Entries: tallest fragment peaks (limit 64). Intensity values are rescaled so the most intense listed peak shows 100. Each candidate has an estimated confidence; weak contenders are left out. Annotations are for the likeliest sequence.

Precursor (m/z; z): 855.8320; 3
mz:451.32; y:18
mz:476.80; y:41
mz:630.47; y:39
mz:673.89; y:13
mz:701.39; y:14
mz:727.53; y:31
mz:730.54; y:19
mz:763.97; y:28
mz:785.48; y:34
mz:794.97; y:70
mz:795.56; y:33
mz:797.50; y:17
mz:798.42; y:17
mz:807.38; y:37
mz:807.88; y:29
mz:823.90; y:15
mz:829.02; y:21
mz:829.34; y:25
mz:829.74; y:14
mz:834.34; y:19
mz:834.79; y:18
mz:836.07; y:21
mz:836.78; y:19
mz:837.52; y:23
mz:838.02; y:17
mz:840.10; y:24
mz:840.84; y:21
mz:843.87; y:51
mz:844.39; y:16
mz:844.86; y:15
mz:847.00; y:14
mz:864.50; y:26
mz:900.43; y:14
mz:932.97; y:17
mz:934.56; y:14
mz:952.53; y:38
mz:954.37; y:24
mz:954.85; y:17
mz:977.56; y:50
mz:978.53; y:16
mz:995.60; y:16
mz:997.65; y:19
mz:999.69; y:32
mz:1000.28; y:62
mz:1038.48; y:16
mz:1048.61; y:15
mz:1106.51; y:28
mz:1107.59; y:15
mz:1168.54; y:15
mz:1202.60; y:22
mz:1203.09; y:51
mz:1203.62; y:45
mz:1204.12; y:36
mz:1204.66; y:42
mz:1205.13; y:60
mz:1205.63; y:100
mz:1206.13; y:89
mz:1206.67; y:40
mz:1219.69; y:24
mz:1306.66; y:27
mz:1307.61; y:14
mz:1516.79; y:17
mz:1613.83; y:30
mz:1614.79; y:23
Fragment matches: y6 at 701.39, y7 at 864.50, y8 at 977.56, y9 at 1106.51, y10 at 1219.69, y11 at 1306.66, y13 at 1516.79, y14 at 1613.83, y14 2+ at 807.38, b3 at 952.53, b3 2+ at 476.80, b6 2+ at 630.47, b7 2+ at 673.89, b8 2+ at 730.54, b9 2+ at 794.97, b11 2+ at 932.97, y10-NH3 at 1202.60, y14-H2O 2+ at 798.42, b3-H2O at 934.56, a2 at 837.52, y8 M+1 at 978.53, y9 M+1 at 1107.59, y11 M+1 at 1307.61, y14 M+1 at 1614.79
Assignment: [TMTpro]-K[TMTpro]QSPPLSLEIYQTLSPR
Posterior probability: 0.99
Also possible: none found
Modifications: a TMTpro tag on the N-terminus and a TMTpro tag on K1
Intensity explained: 35%
Bonds covered: 8 of 16
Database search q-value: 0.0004
Protein match: Stromal interaction molecule 2 (STIM2, Q9P246)
Location: 607-623
Precursor neutral mass: 2564.474 Da

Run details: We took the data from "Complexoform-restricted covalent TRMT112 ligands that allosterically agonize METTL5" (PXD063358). The analysed material came from Homo sapiens. Experimental condition: strain: Ramos; material: cells; extract: streptavidin enrichment of probe-labelled proteins (protein-directed ABPP); method: TMT multiplex, MS3, Orbitrap; multiplexed conditions: DMSO or competitors FWG-1A, FWG-1B, FWG-2A, FWG-2B (50 µM, 3 h) followed by alkyne probes FWG-3A, FWG-3B, FWG-4A, FWG-4B (10 µM, 1 h); fraction: 10. Proteolysis was carried out with trypsin. Fragmented using CID. The fragment scans are low resolution (about ±0.5 m/z).